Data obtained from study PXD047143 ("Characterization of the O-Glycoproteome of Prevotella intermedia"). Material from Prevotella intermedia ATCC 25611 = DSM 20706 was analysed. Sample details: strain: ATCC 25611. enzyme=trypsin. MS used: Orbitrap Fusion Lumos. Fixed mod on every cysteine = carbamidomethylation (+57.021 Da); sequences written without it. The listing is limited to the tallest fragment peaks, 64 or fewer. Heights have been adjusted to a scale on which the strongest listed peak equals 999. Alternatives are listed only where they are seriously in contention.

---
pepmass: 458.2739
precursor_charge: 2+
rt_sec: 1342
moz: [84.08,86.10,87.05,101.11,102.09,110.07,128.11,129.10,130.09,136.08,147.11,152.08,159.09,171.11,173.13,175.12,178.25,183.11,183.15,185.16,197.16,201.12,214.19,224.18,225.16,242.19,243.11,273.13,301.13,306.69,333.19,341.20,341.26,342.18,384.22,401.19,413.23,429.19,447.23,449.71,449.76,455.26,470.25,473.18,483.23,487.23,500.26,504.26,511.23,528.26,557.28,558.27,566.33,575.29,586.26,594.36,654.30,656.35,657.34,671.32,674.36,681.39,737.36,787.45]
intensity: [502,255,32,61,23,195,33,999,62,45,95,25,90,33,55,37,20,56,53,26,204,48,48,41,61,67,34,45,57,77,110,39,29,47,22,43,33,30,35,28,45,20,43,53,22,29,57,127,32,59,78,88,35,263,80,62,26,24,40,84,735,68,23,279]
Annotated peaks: imm K-NH3 = 84.08 | imm L/I = 86.10 | imm N = 87.05 | a1 = 101.11 | y1-H2O = 129.10 | y1-NH3 = 130.09 | y1 = 147.11 | imm W = 159.09 | int VA = 171.11 | a2 = 214.19 | b2-H2O = 224.18 | b2-NH3 = 225.16 | b2 = 242.19 | int AGN = 243.11 | y2 = 333.19 | b3 = 341.26 | int VAGN = 342.18 | int AGNW = 429.19 | y3 = 447.23 | precursor-NH3^2+ = 449.76 | y4-NH3 = 487.23 | y4 = 504.26 | y5-NH3 = 558.27 | b6-NH3 = 566.33 | y5 = 575.29 | y6-NH3 = 657.34 | y6 = 674.36 | y7 = 787.45
Best match: KIVAGNWK
Certainty: 99%
Mods: none | Molecular formula: C43H70N12O10 | Calculated monoisotopic mass: 914.5338 Da | Error: -0.6 ppm | Share of listed intensity explained: 69% | Cleavages seen: 7 of 7 | Source protein: Triosephosphate isomerase (tpiA, A0A2M8TS90) | Organism: Prevotella intermedia | Observed mass: 914.533 Da
Looks chimeric with: HYDGLLNSGHTR (3+, m/z 457.22): y1 = 175.12 | b2 = 301.13 | y3 = 413.23 | y4 = 470.25 | b4 = 473.18 | y5 = 557.28 | b5 = 586.26 | y6 = 671.32